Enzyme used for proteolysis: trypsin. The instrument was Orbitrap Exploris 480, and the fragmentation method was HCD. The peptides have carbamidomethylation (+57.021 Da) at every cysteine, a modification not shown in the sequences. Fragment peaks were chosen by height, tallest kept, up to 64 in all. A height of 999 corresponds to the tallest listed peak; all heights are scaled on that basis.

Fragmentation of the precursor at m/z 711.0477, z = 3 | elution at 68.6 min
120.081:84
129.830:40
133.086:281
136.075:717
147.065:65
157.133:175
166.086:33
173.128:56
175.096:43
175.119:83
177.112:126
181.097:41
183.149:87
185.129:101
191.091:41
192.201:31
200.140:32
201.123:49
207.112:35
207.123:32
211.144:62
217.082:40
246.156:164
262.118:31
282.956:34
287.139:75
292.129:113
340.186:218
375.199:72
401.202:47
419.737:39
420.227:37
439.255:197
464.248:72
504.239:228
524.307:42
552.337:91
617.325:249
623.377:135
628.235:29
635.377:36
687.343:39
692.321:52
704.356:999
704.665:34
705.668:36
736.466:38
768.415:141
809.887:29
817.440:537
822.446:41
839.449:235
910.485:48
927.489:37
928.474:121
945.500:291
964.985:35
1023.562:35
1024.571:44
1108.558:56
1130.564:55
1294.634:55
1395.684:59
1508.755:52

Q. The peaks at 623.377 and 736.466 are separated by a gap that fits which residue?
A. The spacing comes out at 113.089. That corresponds to leucine or isoleucine (L/I), residue mass 113.084.

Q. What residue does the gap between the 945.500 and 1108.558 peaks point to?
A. The observed gap, 163.058, agrees with the residue mass of tyrosine (Y), 163.063.

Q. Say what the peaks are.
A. y1 +R (175.119) | y2 +A (246.156) | y3 +E (375.199) | y4 +E (504.239) | y5 +L (617.325) | y6 +S (704.356) | y7 +I (817.440) | y8 +Q (945.500) | y9 +Y (1108.558) | y11 +N[+0.9840]A (1294.634) | y12 +T (1395.684) | y13 +L (1508.755) | b2 +AL (185.129) | b5 +PLE (524.307) | b6 +V (623.377) | b7 +L (736.466) | b10 +TN[+0.9840]A (1023.562) | y8-H2O (927.489) | y8-NH3 (928.474) | y8-H2O++ (464.248) | a2 (157.133) | internal-IS-CO (173.128) | internal-LP-CO (183.149) | internal-IS (201.123) | internal-LP (211.144) | internal-TN[+0.9840] (217.082) | internal-YQ (292.129) | internal-PLE (340.186) | internal-LTN[+0.9840]A (401.202) | internal-PLEV (439.255) | internal-PLEVL (552.337) | Y immonium (136.075) | b10 isotope (1024.571)

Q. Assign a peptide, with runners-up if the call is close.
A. ALPLEVLTN[+0.9840]AYQISLEEAR [98%]

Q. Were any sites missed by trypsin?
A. Count: 0.

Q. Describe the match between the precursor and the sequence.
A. Calculation gives m/z 711.0476, hence an error of +0.2 ppm.

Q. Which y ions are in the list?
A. y1, y2, y3, y4, y5, y6, y7, y8, y9, y11, y12 and y13.

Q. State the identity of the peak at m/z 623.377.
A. That peak, m/z 623.377, is b6: the first 6 residues (ALPLEV), charge 1+.